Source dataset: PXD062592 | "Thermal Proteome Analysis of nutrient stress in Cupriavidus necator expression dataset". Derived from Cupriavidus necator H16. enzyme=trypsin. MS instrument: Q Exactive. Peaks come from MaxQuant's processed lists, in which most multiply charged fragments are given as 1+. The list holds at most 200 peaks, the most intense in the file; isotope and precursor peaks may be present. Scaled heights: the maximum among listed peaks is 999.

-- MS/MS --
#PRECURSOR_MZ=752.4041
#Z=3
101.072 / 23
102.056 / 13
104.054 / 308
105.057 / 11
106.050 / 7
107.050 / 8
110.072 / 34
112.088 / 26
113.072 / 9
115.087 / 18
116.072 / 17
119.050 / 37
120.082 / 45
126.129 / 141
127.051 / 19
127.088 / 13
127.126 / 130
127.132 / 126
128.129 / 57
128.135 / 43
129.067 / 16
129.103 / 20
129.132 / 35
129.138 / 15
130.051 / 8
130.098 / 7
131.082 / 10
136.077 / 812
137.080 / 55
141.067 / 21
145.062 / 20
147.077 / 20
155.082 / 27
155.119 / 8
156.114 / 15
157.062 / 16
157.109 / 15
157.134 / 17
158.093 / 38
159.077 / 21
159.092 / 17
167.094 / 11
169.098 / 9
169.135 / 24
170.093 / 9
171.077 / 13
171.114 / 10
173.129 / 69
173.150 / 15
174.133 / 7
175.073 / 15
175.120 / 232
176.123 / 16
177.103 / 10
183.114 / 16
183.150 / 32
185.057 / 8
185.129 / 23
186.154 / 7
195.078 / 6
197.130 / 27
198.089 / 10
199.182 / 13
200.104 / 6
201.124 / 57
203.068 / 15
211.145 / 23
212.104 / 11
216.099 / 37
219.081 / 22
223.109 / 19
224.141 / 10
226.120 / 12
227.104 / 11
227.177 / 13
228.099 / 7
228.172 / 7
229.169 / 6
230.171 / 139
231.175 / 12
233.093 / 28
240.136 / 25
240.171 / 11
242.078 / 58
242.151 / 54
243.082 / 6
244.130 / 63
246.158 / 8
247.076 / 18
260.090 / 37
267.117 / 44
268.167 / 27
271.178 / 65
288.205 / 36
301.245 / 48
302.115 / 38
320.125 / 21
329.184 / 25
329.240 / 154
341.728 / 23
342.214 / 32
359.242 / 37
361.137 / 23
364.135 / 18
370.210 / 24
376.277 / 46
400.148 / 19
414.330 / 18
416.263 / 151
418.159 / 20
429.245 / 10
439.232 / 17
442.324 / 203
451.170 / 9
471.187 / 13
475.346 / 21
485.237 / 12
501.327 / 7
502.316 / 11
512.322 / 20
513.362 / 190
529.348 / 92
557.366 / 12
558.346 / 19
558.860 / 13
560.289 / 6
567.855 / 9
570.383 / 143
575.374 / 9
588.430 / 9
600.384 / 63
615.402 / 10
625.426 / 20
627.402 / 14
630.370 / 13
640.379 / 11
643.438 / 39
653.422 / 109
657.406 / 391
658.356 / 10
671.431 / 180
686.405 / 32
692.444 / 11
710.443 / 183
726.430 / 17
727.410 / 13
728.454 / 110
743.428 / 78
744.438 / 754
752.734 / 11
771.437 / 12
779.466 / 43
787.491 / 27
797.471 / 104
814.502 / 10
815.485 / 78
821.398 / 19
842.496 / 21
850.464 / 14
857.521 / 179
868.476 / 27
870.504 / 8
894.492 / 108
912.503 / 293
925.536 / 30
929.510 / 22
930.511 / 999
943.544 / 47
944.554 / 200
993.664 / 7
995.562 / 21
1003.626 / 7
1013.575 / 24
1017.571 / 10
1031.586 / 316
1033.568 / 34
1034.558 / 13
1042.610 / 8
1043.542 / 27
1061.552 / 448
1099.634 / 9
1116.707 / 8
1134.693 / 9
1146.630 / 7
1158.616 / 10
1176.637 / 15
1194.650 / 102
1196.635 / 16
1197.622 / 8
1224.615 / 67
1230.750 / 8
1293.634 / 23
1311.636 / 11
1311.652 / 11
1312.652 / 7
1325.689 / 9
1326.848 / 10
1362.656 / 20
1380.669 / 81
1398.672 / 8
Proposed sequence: [TMT6plex]-VIAGTGSDMYSSISGAIGALR (99%)
Monoisotopic mass: 2254.1830 Da
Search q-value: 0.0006
Measured neutral mass: 2254.190 Da
What each peak is: y1 at 175.120 | y2 at 288.205 | y3 at 359.242 | y4 at 416.263 | y5 at 529.348 | y6 at 600.384 | y7 at 657.406 | y8 at 744.438 | y9 at 857.521 | y10 at 944.554 | y11 at 1031.586 | y12 at 1194.650 | y13 at 1325.689 | b1 at 329.240 | b2 at 442.324 | b3 at 513.362 | b4 at 570.383 | b5 at 671.431 | b6 at 728.454 | b7 at 815.485 | b8 at 930.511 | b9 at 1061.552 | b10 at 1224.615 | b11 at 1311.652 | b12 at 1398.672 | y1-H2O at 157.109 | y1-NH3 at 158.093 | y2-NH3 at 271.178 | y3-NH3 at 342.214 | y5-NH3 at 512.322 | y7-NH3 at 640.379 | y8-H2O at 726.430 | y8-NH3 at 727.410 | y11-H2O at 1013.575 | y12-H2O at 1176.637 | b5-H2O at 653.422 | b6-H2O at 710.443 | b7-H2O at 797.471 | b8-H2O at 912.503 | b9-H2O at 1043.542 | b11-H2O at 1293.634 | b12-H2O at 1380.669 | a1 at 301.245 | a2 at 414.330 | a5 at 643.438 | a7 at 787.491 | AG-CO internal at 101.072 | GS-H2O internal at 127.051 | AG internal at 129.067 | GT-CO internal at 131.082 | GT-H2O internal at 141.067 | GS internal at 145.062 | SS-CO internal at 147.077 | SS-H2O internal at 157.062 | IA-CO internal at 157.134 | GT internal at 159.077 | IG internal at 171.114 | SI-CO internal at 173.129 | SS internal at 175.073 | SI-H2O internal at 183.114 | SD-H2O internal at 185.057 | IA internal at 185.129 | GTG-H2O internal at 198.089 | SI internal at 201.124 | SD internal at 203.068 | GTG internal at 216.099 | DM-CO internal at 219.081 | GSD-H2O internal at 242.078 | IAG internal at 242.151 | DM internal at 247.076 | GSD internal at 260.090 | ISGA internal at 329.184 | TGSD internal at 361.137 | Imm-M at 104.054 | Imm-R-NH3 at 112.088 | Imm-Y at 136.077 | whole tag at 230.171 | reporter at 126.129 | reporter at 127.126 | reporter at 127.132 | reporter at 128.129 | reporter at 128.135 | reporter at 129.132 | reporter at 129.138 | Imm-M isotope at 105.057 | Imm-Y isotope at 137.080 | SI-CO internal isotope at 174.133 | y1 isotope at 176.123 | whole tag isotope at 231.175 | GSD-H2O internal isotope at 243.082 | b11 isotope at 1312.652